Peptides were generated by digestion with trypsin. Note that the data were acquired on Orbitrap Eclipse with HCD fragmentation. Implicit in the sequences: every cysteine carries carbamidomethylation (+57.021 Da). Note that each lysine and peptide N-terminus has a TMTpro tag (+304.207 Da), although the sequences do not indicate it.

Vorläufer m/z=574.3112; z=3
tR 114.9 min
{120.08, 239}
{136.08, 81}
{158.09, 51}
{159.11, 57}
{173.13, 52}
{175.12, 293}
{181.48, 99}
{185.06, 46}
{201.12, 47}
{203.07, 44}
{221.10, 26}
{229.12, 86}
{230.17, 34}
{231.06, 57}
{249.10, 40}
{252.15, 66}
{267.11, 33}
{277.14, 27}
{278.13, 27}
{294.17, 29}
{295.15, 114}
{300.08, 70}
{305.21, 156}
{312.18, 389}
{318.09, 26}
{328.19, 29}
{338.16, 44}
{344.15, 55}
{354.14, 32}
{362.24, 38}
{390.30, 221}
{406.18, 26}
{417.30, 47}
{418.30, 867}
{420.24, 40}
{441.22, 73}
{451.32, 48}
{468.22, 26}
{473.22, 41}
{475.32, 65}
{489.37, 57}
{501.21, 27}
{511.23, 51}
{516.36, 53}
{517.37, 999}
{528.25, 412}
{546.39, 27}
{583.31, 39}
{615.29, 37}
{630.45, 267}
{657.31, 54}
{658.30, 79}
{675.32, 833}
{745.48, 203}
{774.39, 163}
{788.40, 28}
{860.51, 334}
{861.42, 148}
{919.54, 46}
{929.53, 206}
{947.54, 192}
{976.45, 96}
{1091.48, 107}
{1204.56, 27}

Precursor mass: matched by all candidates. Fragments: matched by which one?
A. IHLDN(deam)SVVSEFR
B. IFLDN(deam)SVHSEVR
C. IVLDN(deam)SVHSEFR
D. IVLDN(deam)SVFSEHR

D

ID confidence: 99%
Ion assignments: y1 +R 175.12, y2 +H 312.18, y3 +E 441.22, y4 +S 528.25, y5 +F 675.32, y5^2+ 338.16, y6 +V 774.39, y7 +S 861.42, y8 +N(deam) 976.45, y9 +D 1091.48, y10 +L 1204.56, b1 +I 418.30, b2 +V 517.37, b3 +L 630.45, b4 +D 745.48, b5 +N(deam) 860.51, b6 +S 947.54, y1-NH3 158.09, y2-H2O 294.17, y2-NH3 295.15, y4-NH3 511.23, y5-H2O 657.31, y5-NH3 658.30, b6-H2O 929.53, a1 390.30, a2 489.37, a6 919.54, int(N(deam)S-H2O) 185.06, int(LD-CO) 201.12, int(N(deam)S) 203.07, int(LD) 229.12, int(DN(deam)) 231.06, int(EH-H2O) 249.10, int(EH) 267.11, int(DN(deam)S-H2O) 300.08, int(DN(deam)S) 318.09, int(VLD) 328.19, int(LDN(deam)) 344.15, int(SEH) 354.14, int(FSEH) 501.21, imm F 120.08, tag ion 305.21